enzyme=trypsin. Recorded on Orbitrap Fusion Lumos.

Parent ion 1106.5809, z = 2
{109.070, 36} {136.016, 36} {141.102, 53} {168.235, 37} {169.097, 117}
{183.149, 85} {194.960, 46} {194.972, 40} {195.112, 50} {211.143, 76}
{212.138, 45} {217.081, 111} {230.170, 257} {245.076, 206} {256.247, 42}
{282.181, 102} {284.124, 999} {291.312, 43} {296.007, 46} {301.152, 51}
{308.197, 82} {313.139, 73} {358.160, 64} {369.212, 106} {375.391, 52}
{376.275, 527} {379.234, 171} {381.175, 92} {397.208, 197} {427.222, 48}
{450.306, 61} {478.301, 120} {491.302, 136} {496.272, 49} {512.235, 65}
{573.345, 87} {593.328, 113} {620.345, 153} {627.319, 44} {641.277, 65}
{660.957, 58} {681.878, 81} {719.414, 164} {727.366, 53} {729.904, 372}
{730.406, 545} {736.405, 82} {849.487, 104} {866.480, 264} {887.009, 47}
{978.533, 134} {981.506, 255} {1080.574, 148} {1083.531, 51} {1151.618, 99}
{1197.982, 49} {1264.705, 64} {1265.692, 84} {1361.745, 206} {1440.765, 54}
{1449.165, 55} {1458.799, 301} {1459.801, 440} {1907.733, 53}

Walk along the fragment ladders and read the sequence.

Given a precursor m/z of 1106.5809 and a charge of 2+, the neutral mass equals 2211.147 Da.

In the y series, reading runs from the C-terminus and begins at water plus a proton (19.018):
y1 376.275: +357.257 = K(+229.16)
y2 491.302: +115.027 = D
y3 620.345: +129.043 = E
y4 719.414: +99.069 = V
y5 866.480: +147.066 = F
y6 981.506: +115.026 = D
y7 1080.574: +99.068 = V
y8 1151.618: +71.044 = A
y9 1264.705: +113.087 = L/I
y10 1361.745: +97.040 = P
y11 1458.799: +97.054 = P
Gap from the last y ion to MH+: 753.36 = an unread stretch

b series from the N-terminal end, starting value H+ (1.007):
b2 245.076: +244.069 = a gap that fits D + E, or M(+15.99) + P (order open)
b3 358.160: +113.084 = L/I
b(n) 641.277: +283.117 = a gap that fits P + W (order open)

The complement of y 1458.799 lies 113.09 from b 641.277: L/I

Sequence with mass gaps: [244.069]L[283.117]LPPLAVDFVEDK[TMT6plex]. Mass does not tell L from I, so L stands for either.

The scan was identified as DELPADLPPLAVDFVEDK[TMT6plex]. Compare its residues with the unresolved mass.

The gap of 244.069 is DE, calculated 244.070.
The gap of 283.117 is PAD, calculated 283.117.
Peptide mass: 2211.151 Da (calculated).

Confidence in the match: firm, 99%
Annotated peaks: 217.08 = a2, 230.17 = whole tag, 245.08 = b2, 282.18 = int(LPA), 284.12 = int(PAD), 308.20 = int(LPP), 358.16 = b3, 376.28 = y1, 379.23 = int(PPLA), 397.21 = int(LPAD), 478.30 = int(PPLAV), 491.30 = y2, 496.27 = int(PLAVD), 593.33 = int(PPLAVD), 620.35 = y3, 641.28 = b6, 719.41 = y4, 729.90 = y11(2+), 730.41 = y11(2+) 13C, 866.48 = y5, 981.51 = y6, 1080.57 = y7, 1151.62 = y8, 1264.71 = y9, 1361.75 = y10, 1458.80 = y11, 1459.80 = y11 13C